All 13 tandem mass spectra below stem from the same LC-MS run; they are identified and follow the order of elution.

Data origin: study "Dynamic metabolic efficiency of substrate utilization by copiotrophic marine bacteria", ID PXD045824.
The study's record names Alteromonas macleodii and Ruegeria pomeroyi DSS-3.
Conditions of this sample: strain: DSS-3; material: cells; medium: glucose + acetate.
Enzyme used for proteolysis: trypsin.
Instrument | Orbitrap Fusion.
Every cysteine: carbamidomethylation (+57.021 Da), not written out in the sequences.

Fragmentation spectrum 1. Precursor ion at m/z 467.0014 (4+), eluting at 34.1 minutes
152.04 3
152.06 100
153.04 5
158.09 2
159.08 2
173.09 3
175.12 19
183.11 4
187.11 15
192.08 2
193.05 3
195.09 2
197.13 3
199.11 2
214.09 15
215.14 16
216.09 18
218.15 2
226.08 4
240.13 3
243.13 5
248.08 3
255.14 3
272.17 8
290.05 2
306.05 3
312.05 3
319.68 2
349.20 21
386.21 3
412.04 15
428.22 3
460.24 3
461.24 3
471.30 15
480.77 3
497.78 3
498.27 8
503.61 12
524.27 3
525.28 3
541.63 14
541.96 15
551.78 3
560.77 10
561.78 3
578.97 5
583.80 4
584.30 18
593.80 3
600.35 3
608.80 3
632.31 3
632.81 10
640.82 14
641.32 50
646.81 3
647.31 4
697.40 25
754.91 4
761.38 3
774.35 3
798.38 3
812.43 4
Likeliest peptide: LENPARTEEKPEAKPR (0.90)
Calculated mass: 1863.9803 Da | Matched intensity: 32% | Bonds covered: 7 of 15 | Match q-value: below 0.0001 | Neutral mass: 1863.976 Da | Stretches of unproven order: L1-E2, P4-K10, A13-K14
Fragment annotation: 158.09: y1-17, 175.12: y1, 215.14: a2, 243.13: b2, 255.14: y2-17, 272.17: y2, 349.20: y6^2+, 471.30: y4, 503.61: y13^3+, 541.63: y14^3+, 541.96: y14^3+ M+1, 584.30: y10-17^2+, 600.35: y5, 697.40: y6, 754.91: y13^2+

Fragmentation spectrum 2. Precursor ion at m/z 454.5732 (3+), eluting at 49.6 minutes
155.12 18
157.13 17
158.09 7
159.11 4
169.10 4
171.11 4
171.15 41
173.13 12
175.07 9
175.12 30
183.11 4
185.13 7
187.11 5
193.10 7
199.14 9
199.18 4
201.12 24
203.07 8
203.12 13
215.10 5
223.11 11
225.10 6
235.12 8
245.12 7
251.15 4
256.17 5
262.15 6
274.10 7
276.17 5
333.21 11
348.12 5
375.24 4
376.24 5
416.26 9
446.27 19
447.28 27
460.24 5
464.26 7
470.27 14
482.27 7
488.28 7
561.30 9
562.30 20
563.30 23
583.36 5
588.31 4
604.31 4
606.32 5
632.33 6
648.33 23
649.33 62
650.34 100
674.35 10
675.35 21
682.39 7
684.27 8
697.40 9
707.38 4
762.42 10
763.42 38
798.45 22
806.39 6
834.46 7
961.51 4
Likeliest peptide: VVDSYTNIHSVK (0.90)
Calculated mass: 1360.6987 Da | Matched intensity: 14% | Bonds covered: 7 of 11 | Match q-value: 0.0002 | Neutral mass: 1360.698 Da | Stretches of unproven order: D3-S4, S10-K12
Fragment annotation: 171.15: a2, 199.14: b2, 333.21: y3, 470.27: y4, 583.36: y5, 697.40: y6, 798.45: y7, 961.51: y8

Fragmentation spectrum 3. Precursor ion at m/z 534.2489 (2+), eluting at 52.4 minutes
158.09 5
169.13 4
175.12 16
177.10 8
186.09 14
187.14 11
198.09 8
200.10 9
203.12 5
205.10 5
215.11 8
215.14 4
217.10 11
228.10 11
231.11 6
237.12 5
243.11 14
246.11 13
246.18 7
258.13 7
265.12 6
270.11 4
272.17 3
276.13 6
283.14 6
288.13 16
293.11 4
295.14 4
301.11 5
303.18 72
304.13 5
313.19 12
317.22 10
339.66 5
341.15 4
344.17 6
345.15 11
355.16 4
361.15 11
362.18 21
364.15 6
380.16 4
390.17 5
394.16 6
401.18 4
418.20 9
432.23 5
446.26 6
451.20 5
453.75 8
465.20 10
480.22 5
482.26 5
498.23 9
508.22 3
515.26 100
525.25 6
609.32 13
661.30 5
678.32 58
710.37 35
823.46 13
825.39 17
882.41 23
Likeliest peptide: GGAGFYPDGAR (0.99)
Calculated mass: 1066.4832 Da | Matched intensity: 57% | Bonds covered: 7 of 10 | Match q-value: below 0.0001 | Neutral mass: 1066.483 Da | Stretches of unproven order: G1-A3, G9-A10
Fragment annotation: 158.09: a3, 175.12: y1, 177.10: int(GF-28), 186.09: b3, 205.10: int(GF), 215.11: a4, 243.11: b4, 258.13: y5^2+, 270.11: int(PDG), 276.13: int(AGF), 303.18: y3, 339.66: y6^2+, 341.15: int(PDGA), 362.18: a5, 390.17: b5, 401.18: y4-17, 418.20: y4, 498.23: y5-17, 515.26: y5, 525.25: p-18^2+, 661.30: y6-17, 678.32: y6, 825.39: y7, 882.41: y8
Likely interfering peptide: SGTLTYEAVK (2+, m/z 534.78): 246.11: b3, 246.18: y2, 317.22: y3, 446.26: y4, 609.32: y5, 710.37: y6, 823.46: y7

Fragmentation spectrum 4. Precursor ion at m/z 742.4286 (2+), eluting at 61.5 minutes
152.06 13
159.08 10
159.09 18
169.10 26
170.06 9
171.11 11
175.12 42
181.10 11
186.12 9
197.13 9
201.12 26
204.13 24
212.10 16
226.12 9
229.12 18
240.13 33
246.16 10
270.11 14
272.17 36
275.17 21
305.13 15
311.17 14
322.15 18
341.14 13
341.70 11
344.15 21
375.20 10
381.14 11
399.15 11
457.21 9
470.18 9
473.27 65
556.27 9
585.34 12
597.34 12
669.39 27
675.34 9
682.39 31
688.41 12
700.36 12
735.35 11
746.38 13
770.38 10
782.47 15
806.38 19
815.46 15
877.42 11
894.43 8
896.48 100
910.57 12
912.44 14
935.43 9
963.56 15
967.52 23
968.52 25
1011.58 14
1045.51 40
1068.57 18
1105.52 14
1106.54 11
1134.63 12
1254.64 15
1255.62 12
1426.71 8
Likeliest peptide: GTASGTVKLPVPTAGK (0.90)
Calculated mass: 1482.8406 Da | Matched intensity: 22% | Bonds covered: 7 of 15 | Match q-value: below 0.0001 | Neutral mass: 1482.843 Da | Stretches of unproven order: G1-T2, A3-V7, P10-V11, P12-T13, G15-K16
Fragment annotation: 159.08: b2, 186.12: y2-18, 204.13: y2, 212.10: b3-18, 275.17: y3, 457.21: b6-18, 473.27: y5, 556.27: b7-18, 669.39: y7, 782.47: y8, 815.46: b9, 910.57: y9, 1011.58: b11
Likely interfering peptide: VEDATAPVAEVEPR (2+, m/z 741.88): 175.12: y1, 229.12: b2, 272.17: y2, 344.15: b3, 700.36: y6, 896.48: y8, 967.52: y9, 1068.57: y10, 1254.64: y12

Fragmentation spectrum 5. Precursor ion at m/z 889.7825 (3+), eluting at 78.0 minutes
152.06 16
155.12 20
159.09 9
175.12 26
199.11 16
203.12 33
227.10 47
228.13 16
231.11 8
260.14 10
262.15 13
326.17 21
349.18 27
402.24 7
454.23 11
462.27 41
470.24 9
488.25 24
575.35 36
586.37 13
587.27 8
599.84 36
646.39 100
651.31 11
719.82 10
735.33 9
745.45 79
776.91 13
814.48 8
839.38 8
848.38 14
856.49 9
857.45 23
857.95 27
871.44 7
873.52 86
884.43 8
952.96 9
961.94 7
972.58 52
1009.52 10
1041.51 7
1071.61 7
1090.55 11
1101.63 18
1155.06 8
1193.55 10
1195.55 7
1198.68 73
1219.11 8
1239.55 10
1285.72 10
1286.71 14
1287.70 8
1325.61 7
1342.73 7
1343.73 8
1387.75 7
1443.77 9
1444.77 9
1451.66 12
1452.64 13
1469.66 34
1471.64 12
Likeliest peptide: VMKEYGTKDGDTGSPEVQVAILSSR (0.99)
Calculated mass: 2666.3221 Da | Matched intensity: 79% | Bonds covered: 18 of 24 | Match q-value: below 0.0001 | Neutral mass: 2666.326 Da | Stretches of unproven order: V1-M2, G6-D11
Fragment annotation: 175.12: y1, 199.11: int(PE-28), 203.12: a2, 227.10: int(PE), 228.13: int(VQ), 231.11: b2, 260.14: int(MK), 262.15: y2, 326.17: int(PEV), 349.18: y3, 454.23: int(PEVQ), 462.27: y4, 470.24: b4-18, 488.25: b4, 575.35: y5, 599.84: y11^2+, 646.39: y6, 651.31: b5, 735.33: b14^2+, 745.45: y7, 839.38: b16-18^2+, 848.38: b16^2+, 856.49: y8-17, 873.52: y8, 961.94: b18^2+, 972.58: y9, 1090.55: y21^2+, 1101.63: y10, 1155.06: y22^2+, 1198.68: y11, 1219.11: y23^2+, 1285.72: y12, 1286.71: y12 M+1, 1325.61: b12, 1342.73: y13, 1343.73: y13 M+1, 1443.77: y14, 1444.77: y14 M+1, 1451.66: b14-18, 1452.64: b14-17, 1469.66: b14

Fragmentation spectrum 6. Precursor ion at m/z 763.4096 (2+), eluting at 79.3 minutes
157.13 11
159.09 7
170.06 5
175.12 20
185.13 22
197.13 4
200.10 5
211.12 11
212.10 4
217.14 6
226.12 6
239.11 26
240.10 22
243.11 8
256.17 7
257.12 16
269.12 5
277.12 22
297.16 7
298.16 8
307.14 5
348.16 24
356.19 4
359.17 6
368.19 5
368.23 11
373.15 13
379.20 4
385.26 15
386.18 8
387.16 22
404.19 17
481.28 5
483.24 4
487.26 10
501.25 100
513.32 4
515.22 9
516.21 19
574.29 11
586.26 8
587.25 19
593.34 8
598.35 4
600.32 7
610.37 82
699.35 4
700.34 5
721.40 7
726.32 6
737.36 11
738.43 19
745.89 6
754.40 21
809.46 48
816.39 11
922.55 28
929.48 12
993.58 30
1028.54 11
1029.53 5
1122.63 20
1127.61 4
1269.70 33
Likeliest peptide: QQFEALAQPGAPLR (0.99)
Calculated mass: 1524.8049 Da | Matched intensity: 63% | Bonds covered: 10 of 13 | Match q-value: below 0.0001 | Neutral mass: 1524.805 Da | Stretches of unproven order: G10-A11, P12-L13
Fragment annotation: 175.12: y1, 200.10: int(AQ), 226.12: int(QP), 239.11: b2-18, 240.10: b2-17, 257.12: b2, 277.12: int(FE), 297.16: int(AQP), 348.16: int(FEA), 368.23: y3-17, 385.26: y3, 386.18: b3-18, 387.16: b3-17, 404.19: b3, 513.32: y5, 515.22: b4-18, 516.21: b4-17, 586.26: b5-18, 587.25: b5-17, 593.34: y6-17, 610.37: y6, 699.35: b6-18, 700.34: b6-17, 721.40: y7-17, 738.43: y7, 754.40: p-18^2+, 809.46: y8, 922.55: y9, 993.58: y10, 1122.63: y11, 1269.70: y12
Likely interfering peptide: IAAGSVVLSEVPPCK (2+, m/z 763.91): 185.13: b2, 256.17: b3, 307.14: y2, 501.25: y4, 598.35: b7, 600.32: y5, 816.39: y7, 929.48: y8, 1028.54: y9, 1127.61: y10

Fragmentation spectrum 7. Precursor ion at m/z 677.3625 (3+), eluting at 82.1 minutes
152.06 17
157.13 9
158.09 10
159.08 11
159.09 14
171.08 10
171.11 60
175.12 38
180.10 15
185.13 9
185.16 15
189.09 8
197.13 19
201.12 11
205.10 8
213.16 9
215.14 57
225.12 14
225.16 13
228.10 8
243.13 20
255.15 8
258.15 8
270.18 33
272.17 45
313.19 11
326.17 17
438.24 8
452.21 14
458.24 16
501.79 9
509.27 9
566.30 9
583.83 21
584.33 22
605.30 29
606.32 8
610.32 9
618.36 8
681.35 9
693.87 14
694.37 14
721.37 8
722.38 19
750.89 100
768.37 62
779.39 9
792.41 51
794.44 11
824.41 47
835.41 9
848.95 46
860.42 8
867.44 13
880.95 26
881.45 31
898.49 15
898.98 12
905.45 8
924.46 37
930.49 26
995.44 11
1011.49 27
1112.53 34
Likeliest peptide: VAVLM[Oxidation]GGPSAEREVSLVSGR (0.99)
Calculated mass: 2029.0626 Da | Matched intensity: 43% | Bonds covered: 10 of 19 | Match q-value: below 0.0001 | Neutral mass: 2029.066 Da | Stretches of unproven order: V1-A2, P8-A10, R12-V14, S15-G19
Fragment annotation: 158.09: y1-17, 171.11: b2, 175.12: y1, 270.18: b3, 501.79: y9^2+, 566.30: y10^2+, 618.36: y6, 693.87: y13^2+, 694.37: y13^2+ M+1, 722.38: y14^2+, 750.89: y15^2+, 792.41: y16-64^2+, 824.41: y16^2+, 848.95: y17-64^2+, 880.95: y17^2+, 881.45: b10-18, 898.49: y18-64^2+, 930.49: y18^2+
Likely interfering peptide: ELTSGVYFGEPR (2+, m/z 677.84): 243.13: b2, 272.17: y2, 458.24: y4, 605.30: y5, 768.37: y6, 867.44: y7, 924.46: y8, 1011.49: y9, 1112.53: y10

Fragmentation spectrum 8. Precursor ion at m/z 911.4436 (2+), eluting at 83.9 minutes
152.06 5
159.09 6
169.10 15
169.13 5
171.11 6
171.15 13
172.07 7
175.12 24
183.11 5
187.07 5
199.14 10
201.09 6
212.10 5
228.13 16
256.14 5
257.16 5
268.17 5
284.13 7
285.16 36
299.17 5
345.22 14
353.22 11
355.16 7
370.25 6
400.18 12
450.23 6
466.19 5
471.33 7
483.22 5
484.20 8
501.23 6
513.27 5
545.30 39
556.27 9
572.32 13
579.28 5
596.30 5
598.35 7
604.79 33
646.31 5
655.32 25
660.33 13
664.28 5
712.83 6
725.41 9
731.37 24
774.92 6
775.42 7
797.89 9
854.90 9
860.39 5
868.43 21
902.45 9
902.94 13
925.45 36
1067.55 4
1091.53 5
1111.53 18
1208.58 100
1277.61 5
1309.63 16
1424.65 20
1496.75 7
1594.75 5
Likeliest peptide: INGLDTPWGHADAEAVR (0.99)
Calculated mass: 1820.8806 Da | Matched intensity: 73% | Bonds covered: 14 of 16 | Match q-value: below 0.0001 | Neutral mass: 1820.873 Da | Stretches of unproven order: A13-E14, A15-V16
Fragment annotation: 159.09: immonium W, 171.11: int(GL), 172.07: int(NG), 175.12: y1, 187.07: int(AD), 201.09: int(AE), 228.13: b2, 257.16: a3, 285.16: b3, 345.22: y3, 400.18: int(NGLD), 513.27: b5, 545.30: y5, 556.27: y10^2+, 596.30: b6-18, 604.79: y11^2+, 646.31: y12-18^2+, 655.32: y12^2+, 660.33: y6, 664.28: int(PWGHAD), 712.83: y13^2+, 731.37: y7, 797.89: y15^2+, 854.90: y16^2+, 868.43: y8, 902.45: p-18^2+, 902.94: p-17^2+, 925.45: y9, 1091.53: b10, 1111.53: y10, 1208.58: y11, 1309.63: y12, 1424.65: y13, 1594.75: y15

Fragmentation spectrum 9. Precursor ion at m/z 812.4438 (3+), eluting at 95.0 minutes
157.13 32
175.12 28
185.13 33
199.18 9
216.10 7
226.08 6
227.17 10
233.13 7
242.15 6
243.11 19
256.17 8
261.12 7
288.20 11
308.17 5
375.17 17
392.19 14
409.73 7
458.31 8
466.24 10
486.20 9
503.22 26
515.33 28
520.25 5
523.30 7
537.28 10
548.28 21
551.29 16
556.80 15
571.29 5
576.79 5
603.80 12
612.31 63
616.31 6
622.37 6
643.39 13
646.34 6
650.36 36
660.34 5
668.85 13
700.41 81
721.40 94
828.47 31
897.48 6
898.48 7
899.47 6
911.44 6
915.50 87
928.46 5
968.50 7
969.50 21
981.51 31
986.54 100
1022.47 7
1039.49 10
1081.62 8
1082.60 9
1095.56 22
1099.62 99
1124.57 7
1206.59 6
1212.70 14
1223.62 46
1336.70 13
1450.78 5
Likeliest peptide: ALASAHVAPYNQILASQGQGGLLR (0.99)
Calculated mass: 2434.3081 Da | Matched intensity: 87% | Bonds covered: 19 of 23 | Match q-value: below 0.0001 | Neutral mass: 2434.310 Da | Stretches of unproven order: A1-L2, S4-H6, G21-L22
Fragment annotation: 157.13: a2, 175.12: y1, 185.13: b2, 199.18: int(IL-28), 216.10: int(SQ), 227.17: int(IL), 233.13: int(PY-28), 242.15: int(QI), 243.11: int(NQ), 256.17: b3, 261.12: int(PY), 288.20: y2, 308.17: int(AHV), 375.17: int(PYN), 409.73: b9^2+, 458.31: y4, 503.22: int(PYNQ), 515.33: y5, 523.30: a6, 548.28: b11^2+, 551.29: b6, 603.80: b12-17^2+, 612.31: b12^2+, 616.31: int(PYNQI), 643.39: y6, 650.36: b7, 660.34: b13-17^2+, 668.85: b13^2+, 700.41: y7, 721.40: b8, 828.47: y8, 897.48: y9-18, 898.48: y9-17, 915.50: y9, 981.51: b10, 986.54: y10, 1081.62: y11-18, 1082.60: y11-17, 1095.56: b11, 1099.62: y11, 1206.59: b12-17, 1212.70: y12, 1223.62: b12, 1336.70: b13

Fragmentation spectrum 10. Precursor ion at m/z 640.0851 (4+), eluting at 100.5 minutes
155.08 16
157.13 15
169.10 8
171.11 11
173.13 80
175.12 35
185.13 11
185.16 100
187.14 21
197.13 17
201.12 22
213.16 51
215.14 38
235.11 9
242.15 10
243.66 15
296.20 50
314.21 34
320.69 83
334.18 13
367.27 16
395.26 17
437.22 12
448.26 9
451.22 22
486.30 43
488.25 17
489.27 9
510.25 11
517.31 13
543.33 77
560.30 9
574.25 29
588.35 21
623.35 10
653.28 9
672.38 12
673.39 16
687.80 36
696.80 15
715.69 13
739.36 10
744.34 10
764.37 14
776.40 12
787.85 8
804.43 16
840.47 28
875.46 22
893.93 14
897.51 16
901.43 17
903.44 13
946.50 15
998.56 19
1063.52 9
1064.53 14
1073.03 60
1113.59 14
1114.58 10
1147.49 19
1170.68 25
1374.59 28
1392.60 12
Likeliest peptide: VLTVPAYRFEHMDTGSLPGPTLR (0.90)
Calculated mass: 2556.3159 Da | Matched intensity: 61% | Bonds covered: 10 of 22 | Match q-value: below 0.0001 | Neutral mass: 2556.311 Da | Stretches of unproven order: V1-L2, P5-M12, G15-L17, P20-L22
Fragment annotation: 155.08: int(PG), 169.10: int(PA), 173.13: int(TV-28), 175.12: y1, 185.16: a2, 187.14: int(LT-28), 197.13: int(VP), 201.12: int(TV), 213.16: b2, 215.14: int(LT), 235.11: int(AY), 243.66: y4^2+, 296.20: b3-18, 314.21: b3, 320.69: y6^2+, 395.26: b4-18, 486.30: y4, 543.33: y5, 623.35: y6-17, 715.69: y19^3+, 764.37: int(PAYRFE), 893.93: b16-18^2+, 897.51: y9, 998.56: y10, 1064.53: y19-17^2+, 1073.03: y19^2+, 1113.59: y11

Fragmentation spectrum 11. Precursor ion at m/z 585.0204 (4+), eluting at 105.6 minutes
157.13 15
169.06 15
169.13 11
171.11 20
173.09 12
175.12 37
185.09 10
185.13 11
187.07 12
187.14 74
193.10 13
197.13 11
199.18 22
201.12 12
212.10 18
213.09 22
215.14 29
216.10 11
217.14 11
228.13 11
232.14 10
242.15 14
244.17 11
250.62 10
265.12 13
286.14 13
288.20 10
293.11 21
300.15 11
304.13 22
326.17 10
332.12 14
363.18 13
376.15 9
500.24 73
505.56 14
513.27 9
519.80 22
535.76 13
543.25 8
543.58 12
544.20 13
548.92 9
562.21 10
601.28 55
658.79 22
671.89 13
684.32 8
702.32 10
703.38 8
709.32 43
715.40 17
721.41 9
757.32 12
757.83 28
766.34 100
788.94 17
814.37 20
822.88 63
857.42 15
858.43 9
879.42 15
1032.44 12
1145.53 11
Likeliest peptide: EGYETLLNTDMGRELDHMGR (0.99)
Calculated mass: 2336.0525 Da | Matched intensity: 60% | Bonds covered: 12 of 19 | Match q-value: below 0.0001 | Neutral mass: 2336.052 Da | Stretches of unproven order: E1-G2, Y3-T5, G12-D16
Fragment annotation: 169.06: b2-18, 175.12: y1, 187.07: b2, 187.14: int(TL-28), 197.13: int(TL-18), 215.14: int(TL), 216.10: int(NT), 228.13: int(LN), 232.14: y2, 250.62: y4^2+, 265.12: int(YE-28), 293.11: int(YE), 332.12: b3-18, 363.18: y3, 500.24: y4, 535.76: y9^2+, 548.92: y14^3+, 562.21: b5-18, 601.28: y10^2+, 658.79: y11^2+, 709.32: y12^2+, 757.83: y13-17^2+, 766.34: y13^2+, 814.37: y14-17^2+, 822.88: y14^2+, 879.42: y15^2+

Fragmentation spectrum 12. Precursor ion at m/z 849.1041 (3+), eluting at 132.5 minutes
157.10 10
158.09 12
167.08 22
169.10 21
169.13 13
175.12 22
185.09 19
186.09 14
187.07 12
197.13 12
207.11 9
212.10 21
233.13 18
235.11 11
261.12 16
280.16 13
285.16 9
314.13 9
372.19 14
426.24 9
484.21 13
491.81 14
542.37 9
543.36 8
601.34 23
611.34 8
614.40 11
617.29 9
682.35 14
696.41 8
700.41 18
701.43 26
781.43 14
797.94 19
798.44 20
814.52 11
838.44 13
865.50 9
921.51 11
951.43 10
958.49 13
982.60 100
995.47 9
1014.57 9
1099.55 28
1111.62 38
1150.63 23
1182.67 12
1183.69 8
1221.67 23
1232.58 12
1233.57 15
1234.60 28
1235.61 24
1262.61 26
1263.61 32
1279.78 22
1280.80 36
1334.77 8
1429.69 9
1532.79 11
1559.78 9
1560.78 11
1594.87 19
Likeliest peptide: VPNMGAFYAPYLAGDINHAAAILR (0.90)
Calculated mass: 2544.2947 Da | Matched intensity: 20% | Bonds covered: 9 of 23 | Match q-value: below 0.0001 | Neutral mass: 2544.290 Da | Stretches of unproven order: V1-P2, N3-A9, P10-Y11, G14-I16, N17-H18, A20-L23
Fragment annotation: 158.09: y1-17, 169.13: a2, 175.12: y1, 197.13: b2, 543.36: y5, 611.34: y12^2+, 614.40: y6, 797.94: y15^2+, 798.44: y15^2+ M+1, 865.50: y8, 951.43: b9, 1150.63: y11, 1221.67: y12, 1334.77: y13, 1594.87: y15
Likely interfering peptide: DRPDVVVGFGGYPSIPALGAATLLR (3+, m/z 847.80): 484.21: b4, 682.35: b6, 701.43: y7, 814.52: y8, 838.44: b8, 982.60: y10, 1099.55: b11, 1262.61: b12, 1279.78: y13, 1559.78: b15

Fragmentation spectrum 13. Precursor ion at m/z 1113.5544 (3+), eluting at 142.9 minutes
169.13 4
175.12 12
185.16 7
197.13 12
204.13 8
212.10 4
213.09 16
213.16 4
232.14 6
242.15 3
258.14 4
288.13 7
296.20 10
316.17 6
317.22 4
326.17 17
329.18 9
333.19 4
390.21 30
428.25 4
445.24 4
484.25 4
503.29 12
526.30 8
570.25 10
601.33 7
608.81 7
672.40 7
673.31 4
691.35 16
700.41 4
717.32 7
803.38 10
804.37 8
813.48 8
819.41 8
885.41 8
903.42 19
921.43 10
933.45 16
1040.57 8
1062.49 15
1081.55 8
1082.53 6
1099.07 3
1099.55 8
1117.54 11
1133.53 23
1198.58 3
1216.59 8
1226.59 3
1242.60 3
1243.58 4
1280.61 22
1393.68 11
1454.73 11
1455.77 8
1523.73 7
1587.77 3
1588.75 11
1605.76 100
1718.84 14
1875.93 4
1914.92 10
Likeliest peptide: FSVTDGGASVPVVFTGVLPDLFAENQGMIGTGR (0.90)
Calculated mass: 3337.6653 Da | Matched intensity: 71% | Bonds covered: 17 of 32 | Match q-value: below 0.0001 | Neutral mass: 3337.641 Da | Stretches of unproven order: F1-V10, P11-V12, F14-V17, P19-D20, G27-M28
Fragment annotation: 169.13: int(VP-28), 175.12: y1, 185.16: int(VL-28), 197.13: int(VP), 213.09: int(PD), 213.16: int(VL), 232.14: y2, 258.14: int(ASV), 296.20: int(VPV), 316.17: b3-18, 326.17: int(LPD), 329.18: int(IGTG), 333.19: y3, 390.21: y4, 503.29: y5, 601.33: int(PVVFTG), 691.35: y7, 717.32: b8-18, 803.38: y15^2+, 819.41: y8, 903.42: b10-18, 921.43: b10, 933.45: y9, 1062.49: y10, 1117.54: b12, 1133.53: y11, 1216.59: b13, 1280.61: y12, 1393.68: y13, 1587.77: y15-18, 1588.75: y15-17, 1605.76: y15, 1718.84: y16